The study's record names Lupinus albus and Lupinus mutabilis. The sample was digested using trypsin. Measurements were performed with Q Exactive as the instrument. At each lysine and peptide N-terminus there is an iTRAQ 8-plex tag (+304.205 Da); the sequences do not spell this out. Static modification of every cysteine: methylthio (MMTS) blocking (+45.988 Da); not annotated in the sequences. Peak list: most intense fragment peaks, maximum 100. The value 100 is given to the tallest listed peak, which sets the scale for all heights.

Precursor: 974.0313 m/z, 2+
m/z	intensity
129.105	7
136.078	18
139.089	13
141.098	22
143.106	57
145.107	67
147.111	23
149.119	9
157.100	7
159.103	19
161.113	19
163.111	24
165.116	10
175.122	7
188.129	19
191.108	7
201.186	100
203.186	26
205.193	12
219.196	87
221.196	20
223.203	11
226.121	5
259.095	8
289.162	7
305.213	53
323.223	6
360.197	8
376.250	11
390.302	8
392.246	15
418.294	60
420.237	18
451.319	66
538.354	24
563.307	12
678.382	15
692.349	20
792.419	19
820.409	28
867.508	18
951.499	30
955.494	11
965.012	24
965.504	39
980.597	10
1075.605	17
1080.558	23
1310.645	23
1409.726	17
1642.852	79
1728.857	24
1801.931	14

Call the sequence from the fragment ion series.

The precursor, m/z 974.0313 with charge state 2+, has neutral mass 1946.048 Da.

The y series is read from the C-terminus and starts from water plus a proton (19.018):
y1 451.319: +432.301 = K(+304.21)
y2 538.354: +87.035 = S
y 867.508: +329.154 = residues not identified by this step
y 980.597: +113.089 = L/I
Delta mass, final y ion to intact peptide (MH+): 966.46 = residues not identified by this step

Start at 1.007 (a proton) and follow the b series from the N-terminus:
b1 392.246: +391.239 = S with the terminal +304.21
b3 563.307: +171.061 = maybe G + N; order not shown
b4 692.349: +129.042 = E
b5 820.409: +128.060 = Q
b7 1080.558: +260.149 = maybe F + L/I; order not shown
b9 1310.645: +230.087 = maybe E + T; order not shown
b10 1409.726: +99.081 = V
The gap from the last b ion to the whole peptide (MH+, less water) is 519.32, which corresponds to maybe K(+304.21) + S; order not shown

Given the precursor mass, the b ion at 820.409 and the y ion at 980.597 break bonds that are 147.06 apart: F

These steps get as far as S[gap 171.061]EQFL[gap 230.087]VSK, leaving the gaps open. Read L as L or I.

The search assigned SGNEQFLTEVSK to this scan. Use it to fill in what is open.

The gap of 171.061 is GN, calculated 171.064.
The gap of 230.087 is TE, calculated 230.090.
Whole peptide: calculated 1946.057 Da, measured 1946.048.

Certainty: 0.99
Identified fragments: 451.319 = y1 | 538.354 = y2 | 867.508 = y5 | 980.597 = y6 | 392.246 = b1 | 563.307 = b3 | 692.349 = b4 | 820.409 = b5 | 1080.558 = b7 | 1310.645 = b9 | 1409.726 = b10 | 792.419 = a5 | 965.012 = parent-H2O^2 | 965.504 = parent-NH3^2 | 305.213 = tag ion